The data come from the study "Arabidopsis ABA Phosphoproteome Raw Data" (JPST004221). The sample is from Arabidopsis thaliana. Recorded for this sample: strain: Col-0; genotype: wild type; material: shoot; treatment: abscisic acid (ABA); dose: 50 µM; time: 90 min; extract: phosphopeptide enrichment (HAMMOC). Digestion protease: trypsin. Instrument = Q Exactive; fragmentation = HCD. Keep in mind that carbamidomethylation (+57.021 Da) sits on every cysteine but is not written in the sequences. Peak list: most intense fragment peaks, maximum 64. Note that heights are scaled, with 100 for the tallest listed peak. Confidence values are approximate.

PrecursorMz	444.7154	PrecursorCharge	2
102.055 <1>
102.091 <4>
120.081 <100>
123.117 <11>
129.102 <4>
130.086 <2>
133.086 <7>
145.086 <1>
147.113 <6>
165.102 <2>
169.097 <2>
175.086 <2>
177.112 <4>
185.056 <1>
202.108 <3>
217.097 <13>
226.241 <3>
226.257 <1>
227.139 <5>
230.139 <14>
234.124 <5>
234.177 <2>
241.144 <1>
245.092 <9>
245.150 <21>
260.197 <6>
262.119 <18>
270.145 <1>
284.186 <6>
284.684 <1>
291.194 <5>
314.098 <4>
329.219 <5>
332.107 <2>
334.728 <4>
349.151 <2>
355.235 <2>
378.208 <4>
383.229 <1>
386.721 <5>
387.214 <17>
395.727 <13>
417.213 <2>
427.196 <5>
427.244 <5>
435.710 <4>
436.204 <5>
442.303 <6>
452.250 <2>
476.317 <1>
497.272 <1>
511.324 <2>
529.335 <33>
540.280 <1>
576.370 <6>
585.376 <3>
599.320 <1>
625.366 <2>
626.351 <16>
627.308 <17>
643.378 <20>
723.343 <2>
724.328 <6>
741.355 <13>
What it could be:
- FNSLS(ph)LK, 40%
- FNSIS(ph)LK, 40%
- FNSLS(ph)IK, 20%
The sequence fits with Ile and with Leu.
Precursor neutral mass: 887.416 Da
Peak assignments, assuming the first:
Imm-F: 120.081
y5-H3PO4: 529.335
y6-H3PO4: 643.378
b2: 262.119
y5: 627.308
p-H3PO4^2: 395.727
y6: 741.355
b2-NH3: 245.092
y1: 147.113
y6-NH3: 724.328
y4-H3PO4: 442.303
y2: 260.197
a2: 234.124
p-NH3^2: 436.204
y3: 427.196
y3-H3PO4: 329.219
p-H2O^2: 435.710
y1-H2O: 129.102
b3: 349.151
y1-NH3: 130.086
y6-H2O: 723.343
y4: 540.280